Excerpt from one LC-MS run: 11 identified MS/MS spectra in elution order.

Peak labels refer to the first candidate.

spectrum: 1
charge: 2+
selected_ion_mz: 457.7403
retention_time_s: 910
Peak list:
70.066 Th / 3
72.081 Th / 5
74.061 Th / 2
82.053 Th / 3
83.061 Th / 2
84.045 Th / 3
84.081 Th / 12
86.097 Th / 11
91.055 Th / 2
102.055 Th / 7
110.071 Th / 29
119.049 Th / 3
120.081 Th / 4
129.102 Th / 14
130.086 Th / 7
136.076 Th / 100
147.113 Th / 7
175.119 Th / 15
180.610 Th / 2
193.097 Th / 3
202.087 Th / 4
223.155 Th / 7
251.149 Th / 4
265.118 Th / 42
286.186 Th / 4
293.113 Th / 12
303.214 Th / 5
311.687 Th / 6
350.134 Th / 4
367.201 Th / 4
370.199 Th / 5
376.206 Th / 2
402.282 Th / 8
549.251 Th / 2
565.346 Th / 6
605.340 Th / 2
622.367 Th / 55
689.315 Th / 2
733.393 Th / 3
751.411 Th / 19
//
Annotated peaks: y1 +R = 175.119; y2 +K = 303.214; y3 +V = 402.282; y4 +Y = 565.346; y5 +G = 622.367; y5²⁺ = 311.687; y6 +E = 751.411; y6²⁺ = 376.206; b2 +YE = 293.113; b3 +G = 350.134; y2-NH3 = 286.186; y5-NH3 = 605.340; y6-H2O = 733.393; y6-H2O²⁺ = 367.201; a2 = 265.118; imm. V = 72.081; imm. E-H2O = 84.045; imm. K-NH3 = 84.081; imm. E = 102.055; imm. Y = 136.076
Top hit: YEGYVKR, firm, 99%

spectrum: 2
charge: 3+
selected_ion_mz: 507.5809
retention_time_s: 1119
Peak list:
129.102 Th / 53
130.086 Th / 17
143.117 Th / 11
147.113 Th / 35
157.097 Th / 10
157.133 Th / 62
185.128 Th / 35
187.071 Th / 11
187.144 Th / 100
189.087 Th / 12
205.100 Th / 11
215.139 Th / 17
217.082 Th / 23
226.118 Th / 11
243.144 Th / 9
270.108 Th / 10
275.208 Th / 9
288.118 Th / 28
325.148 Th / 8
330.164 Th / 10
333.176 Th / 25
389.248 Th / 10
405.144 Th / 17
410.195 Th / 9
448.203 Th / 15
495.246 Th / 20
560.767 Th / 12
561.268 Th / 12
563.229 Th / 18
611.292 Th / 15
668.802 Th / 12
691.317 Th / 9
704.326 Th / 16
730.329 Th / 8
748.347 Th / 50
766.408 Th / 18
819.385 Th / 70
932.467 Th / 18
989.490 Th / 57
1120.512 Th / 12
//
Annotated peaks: y1 +K = 147.113; y3 +GE = 333.176; y4 +D = 448.203; y5 +D = 563.229; y6 +K = 691.317; y7 +G = 748.347; y8 +A = 819.385; y8²⁺ = 410.195; y9 +L = 932.467; y10 +G = 989.490; y10²⁺ = 495.246; y11²⁺ +M = 560.767; y12²⁺ +T = 611.292; y13²⁺ +D = 668.802; y14²⁺ +A = 704.326; b2 +IA = 185.128; y1-H2O = 129.102; y1-NH3 = 130.086; y7-H2O = 730.329; a2 = 157.133; int. AD = 187.071; int. DT-CO = 189.087; int. DT = 217.082; int. ADT-H2O = 270.108; int. ADT = 288.118; int. DTMG = 405.144; y11²⁺ iso1 = 561.268
Top hit: IADTMGLAGKDDGEK, firm, 99%

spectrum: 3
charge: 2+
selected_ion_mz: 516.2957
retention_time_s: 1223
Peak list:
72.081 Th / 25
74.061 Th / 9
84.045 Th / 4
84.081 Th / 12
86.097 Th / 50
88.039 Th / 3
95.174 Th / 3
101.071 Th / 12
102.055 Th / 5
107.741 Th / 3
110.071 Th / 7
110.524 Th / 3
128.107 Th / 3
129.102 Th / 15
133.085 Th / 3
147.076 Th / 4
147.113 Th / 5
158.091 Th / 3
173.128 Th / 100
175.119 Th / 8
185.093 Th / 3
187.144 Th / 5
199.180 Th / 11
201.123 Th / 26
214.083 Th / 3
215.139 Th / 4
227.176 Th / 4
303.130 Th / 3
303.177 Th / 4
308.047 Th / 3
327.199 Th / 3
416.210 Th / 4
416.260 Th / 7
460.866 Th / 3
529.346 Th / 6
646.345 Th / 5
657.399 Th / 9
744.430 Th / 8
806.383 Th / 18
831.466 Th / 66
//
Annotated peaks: y1 +R = 175.119; y3 +GA = 303.177; y4 +I = 416.260; y5 +L = 529.346; y7 +GA = 657.399; y8 +S = 744.430; y9 +S = 831.466; b2 +TV = 201.123; y1-NH3 = 158.091; a1 = 74.061; a2 = 173.128; int. LI-CO = 199.180; int. LI = 227.176; int. SSGA = 303.130; imm. V = 72.081; imm. L/I = 86.097
Top hit: TVSSGALIGAR, firm, 99%

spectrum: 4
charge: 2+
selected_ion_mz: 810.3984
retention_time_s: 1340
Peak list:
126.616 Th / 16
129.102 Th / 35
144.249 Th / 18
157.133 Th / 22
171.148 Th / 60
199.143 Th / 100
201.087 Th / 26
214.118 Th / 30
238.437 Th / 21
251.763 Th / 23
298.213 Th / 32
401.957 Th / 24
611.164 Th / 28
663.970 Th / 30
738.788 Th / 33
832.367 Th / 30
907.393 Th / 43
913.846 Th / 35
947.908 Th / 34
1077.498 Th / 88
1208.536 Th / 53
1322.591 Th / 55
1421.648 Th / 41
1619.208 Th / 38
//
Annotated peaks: y8 = 907.393; y10 +GL = 1077.498; y11 +M = 1208.536; y12 +N = 1322.591; y13 +V = 1421.648; b2 +VV = 199.143; b3 +V = 298.213; y1-H2O = 129.102; y7-H2O = 832.367; a2 = 171.148; int. VN = 214.118
Top hit: VVVNMGLGDC(cam)KDNAK, good, 90%

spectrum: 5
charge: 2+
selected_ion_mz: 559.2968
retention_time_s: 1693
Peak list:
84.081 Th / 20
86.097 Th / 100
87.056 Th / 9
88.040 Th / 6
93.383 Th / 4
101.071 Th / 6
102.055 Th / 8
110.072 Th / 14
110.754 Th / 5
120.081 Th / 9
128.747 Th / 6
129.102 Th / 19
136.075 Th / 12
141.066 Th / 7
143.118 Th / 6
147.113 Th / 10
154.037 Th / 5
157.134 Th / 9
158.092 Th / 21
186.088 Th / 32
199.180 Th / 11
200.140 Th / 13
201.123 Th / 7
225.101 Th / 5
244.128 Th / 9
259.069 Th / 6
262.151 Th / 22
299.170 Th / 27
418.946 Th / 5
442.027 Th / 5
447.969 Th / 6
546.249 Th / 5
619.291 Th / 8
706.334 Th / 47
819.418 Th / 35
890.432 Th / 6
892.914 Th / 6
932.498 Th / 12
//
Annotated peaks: y2 +SR = 262.151; y6 = 706.334; y7 +I = 819.418; y8 +L = 932.498; b2 +NA = 186.088; b3 +L = 299.170; a1 = 87.056; a2 = 158.092; int. IS = 201.123; imm. L/I = 86.097; imm. D = 88.040; imm. E = 102.055
Top hit: NALISIEDSR, good, 90%

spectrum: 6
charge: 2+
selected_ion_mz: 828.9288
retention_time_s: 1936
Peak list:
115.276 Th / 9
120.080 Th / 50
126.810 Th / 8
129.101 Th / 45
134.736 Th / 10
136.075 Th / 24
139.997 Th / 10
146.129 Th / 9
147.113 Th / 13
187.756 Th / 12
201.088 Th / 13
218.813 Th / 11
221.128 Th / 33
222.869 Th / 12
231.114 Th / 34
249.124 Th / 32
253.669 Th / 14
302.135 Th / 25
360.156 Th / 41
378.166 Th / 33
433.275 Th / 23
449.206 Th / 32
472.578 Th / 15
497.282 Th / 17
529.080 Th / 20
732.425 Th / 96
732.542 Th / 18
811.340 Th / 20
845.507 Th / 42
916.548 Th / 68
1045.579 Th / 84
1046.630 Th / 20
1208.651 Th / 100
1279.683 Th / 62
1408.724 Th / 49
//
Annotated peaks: y1 +K = 147.113; y4 +TGK = 433.275; y7 +GLE = 732.425; y8 +L = 845.507; y9 +A = 916.548; y10 +E = 1045.579; y11 +Y = 1208.651; y12 +A = 1279.683; y13 +E = 1408.724; b2 +FT = 249.124; b3 +E = 378.166; b4 +A = 449.206; y1-H2O = 129.101; b2-H2O = 231.114; b3-H2O = 360.156; a2 = 221.128; int. EA = 201.088; int. TEA = 302.135; imm. F = 120.080; imm. Y = 136.075
Top hit: FTEAYEALGLETGKK, firm, 99%

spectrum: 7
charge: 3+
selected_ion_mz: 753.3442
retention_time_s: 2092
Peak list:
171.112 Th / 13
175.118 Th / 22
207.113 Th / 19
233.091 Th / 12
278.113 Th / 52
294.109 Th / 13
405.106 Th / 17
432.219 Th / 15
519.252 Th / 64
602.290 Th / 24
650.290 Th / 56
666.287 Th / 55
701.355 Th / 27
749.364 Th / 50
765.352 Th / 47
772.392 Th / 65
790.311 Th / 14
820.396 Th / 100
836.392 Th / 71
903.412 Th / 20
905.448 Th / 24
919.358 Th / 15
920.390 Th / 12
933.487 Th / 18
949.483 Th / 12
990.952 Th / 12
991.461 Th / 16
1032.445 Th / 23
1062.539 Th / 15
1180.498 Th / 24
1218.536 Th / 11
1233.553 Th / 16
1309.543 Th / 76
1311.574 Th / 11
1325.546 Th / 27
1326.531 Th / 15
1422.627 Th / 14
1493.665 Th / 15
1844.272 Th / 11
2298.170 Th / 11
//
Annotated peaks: y1 +R = 175.118; y3 +QE = 432.219; y4 +S = 519.252; y5 +M(ox) = 666.287; y6 +V = 765.352; y7 +A = 836.392; y8 +I = 949.483; y16²⁺ = 990.952; b2 +YN = 278.113; b7 = 905.448; b9 +C(cam)D = 1180.498; b10 +E = 1309.543; b11 +I = 1422.627; b12 +A = 1493.665; y5-CH4SO = 602.290; y6-CH4SO = 701.355; y7-CH4SO = 772.392; int. AV = 171.112; int. EC(cam)D = 405.106; y16²⁺ iso1 = 991.461
Top hit: YNLTRQEC(cam)DEIAVM(ox)SQER, firm, 99%

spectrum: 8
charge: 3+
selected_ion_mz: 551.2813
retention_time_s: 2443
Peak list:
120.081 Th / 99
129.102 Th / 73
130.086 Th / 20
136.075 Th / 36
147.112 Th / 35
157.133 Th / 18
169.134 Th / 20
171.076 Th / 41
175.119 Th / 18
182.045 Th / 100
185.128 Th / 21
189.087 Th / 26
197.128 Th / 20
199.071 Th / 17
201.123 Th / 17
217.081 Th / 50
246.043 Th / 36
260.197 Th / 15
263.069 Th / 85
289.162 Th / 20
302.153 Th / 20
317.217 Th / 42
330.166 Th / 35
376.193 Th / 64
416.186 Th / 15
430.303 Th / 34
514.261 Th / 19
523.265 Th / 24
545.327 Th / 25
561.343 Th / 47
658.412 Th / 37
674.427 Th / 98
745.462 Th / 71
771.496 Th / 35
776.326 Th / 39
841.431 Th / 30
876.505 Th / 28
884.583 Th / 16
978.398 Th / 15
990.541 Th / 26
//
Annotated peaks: y1 +K = 147.112; y2 +I = 260.197; y3 +G = 317.217; y4 +L = 430.303; y5 +M = 561.343; y6 +L = 674.427; y7 +A = 745.462; y8 +M = 876.505; y9 +N = 990.541; b2 +DM(ox) = 263.069; b7 = 776.326; b9 +MA = 978.398; y1-H2O = 129.102; y1-NH3 = 130.086; b2-CH4SO = 199.071; int. MLG = 302.153
Top hit: DM(ox)VGDKNMALMLGIK, firm, 99%

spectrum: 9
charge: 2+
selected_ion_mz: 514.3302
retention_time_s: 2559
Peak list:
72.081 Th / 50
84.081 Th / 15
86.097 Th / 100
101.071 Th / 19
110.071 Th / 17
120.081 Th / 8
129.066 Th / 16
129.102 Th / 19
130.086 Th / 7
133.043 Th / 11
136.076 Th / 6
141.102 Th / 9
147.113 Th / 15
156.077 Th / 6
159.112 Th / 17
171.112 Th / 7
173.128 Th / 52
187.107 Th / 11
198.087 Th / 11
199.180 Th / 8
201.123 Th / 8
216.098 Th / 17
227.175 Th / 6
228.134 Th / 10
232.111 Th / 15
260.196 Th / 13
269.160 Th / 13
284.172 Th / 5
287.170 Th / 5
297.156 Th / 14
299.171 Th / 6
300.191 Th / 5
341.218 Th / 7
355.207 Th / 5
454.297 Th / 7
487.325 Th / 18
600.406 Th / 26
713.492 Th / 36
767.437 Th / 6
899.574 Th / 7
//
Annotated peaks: y1 +K = 147.113; y2 +L = 260.196; y5 +GAV = 487.325; y6 +L = 600.406; y7 +L = 713.492; b2 +GA = 129.066; b3 +S = 216.098; y1-H2O = 129.102; y1-NH3 = 130.086; b3-H2O = 198.087; b4-H2O = 297.156; a2 = 101.071; int. SV-CO = 159.112; int. LG = 171.112; int. SV = 187.107; int. LL-CO = 199.180; int. LL = 227.175; int. GAV = 228.134; int. SVL = 300.191; int. LGAV = 341.218; imm. V = 72.081; imm. K-NH3 = 84.081; imm. L/I = 86.097
Top hit: GASVLLGAVLK, firm, 99%

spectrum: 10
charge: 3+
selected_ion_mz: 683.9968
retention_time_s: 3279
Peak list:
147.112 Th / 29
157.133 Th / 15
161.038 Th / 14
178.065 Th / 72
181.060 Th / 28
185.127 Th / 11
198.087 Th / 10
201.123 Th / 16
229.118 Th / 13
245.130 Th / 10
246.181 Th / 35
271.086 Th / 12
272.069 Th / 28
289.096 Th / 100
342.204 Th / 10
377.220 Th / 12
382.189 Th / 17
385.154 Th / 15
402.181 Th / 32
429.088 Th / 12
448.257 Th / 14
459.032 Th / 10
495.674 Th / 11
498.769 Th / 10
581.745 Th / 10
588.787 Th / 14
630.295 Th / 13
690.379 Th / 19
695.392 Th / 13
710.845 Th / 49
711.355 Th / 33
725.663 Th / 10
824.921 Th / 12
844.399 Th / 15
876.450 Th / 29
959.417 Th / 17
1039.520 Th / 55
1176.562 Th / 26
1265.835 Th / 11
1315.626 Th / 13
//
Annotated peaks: y1 +K = 147.112; y2 +V = 246.181; y3 +M = 377.220; y4 +A = 448.257; y6 +IE = 690.379; y8 +AD = 876.450; y9 +Y = 1039.520; y10 +H = 1176.562; y10²⁺ = 588.787; y12²⁺ +PF = 710.845; y14²⁺ +ID = 824.921; b2 +C(cam)Q = 289.096; b3 +I = 402.181; b5 +ID = 630.295; b2-H2O = 271.086; b2-NH3 = 272.069; b3-NH3 = 385.154; int. ID-CO = 201.123; int. ID = 229.118; int. PF = 245.130; int. IID = 342.204; int. PFH = 382.189
Top hit: C(cam)QIIDPFHYADIEAMVK, firm, 99%

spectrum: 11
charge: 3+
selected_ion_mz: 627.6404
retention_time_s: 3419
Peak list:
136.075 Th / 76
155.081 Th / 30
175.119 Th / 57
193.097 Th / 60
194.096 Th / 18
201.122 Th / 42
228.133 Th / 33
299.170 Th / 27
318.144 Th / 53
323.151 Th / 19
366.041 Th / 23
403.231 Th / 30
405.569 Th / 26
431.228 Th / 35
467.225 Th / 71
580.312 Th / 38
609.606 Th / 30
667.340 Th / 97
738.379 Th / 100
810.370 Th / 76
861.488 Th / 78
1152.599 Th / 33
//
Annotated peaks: y1 +R = 175.119; y3 +YE = 467.225; y4 +L = 580.312; y5 +S = 667.340; y6 +A = 738.379; b3 +GYP = 318.144; a2 = 193.097; int. PG = 155.081; int. SL = 201.122; int. PGYL = 431.228; imm. Y = 136.075
Top hit: GYPGYLYTDLASLYER, good, 90%

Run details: Species in the dataset: Anaerostipes caccae and Pseudoramibacter alactolyticus. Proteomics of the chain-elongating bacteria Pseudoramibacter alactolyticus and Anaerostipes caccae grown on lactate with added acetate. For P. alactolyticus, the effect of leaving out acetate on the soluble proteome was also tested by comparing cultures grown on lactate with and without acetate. Experimental condition: material: cells; time: mid-exponential phase. Protein digestion was performed with trypsin. Recorded with HCD fragmentation (instrument: Q Exactive).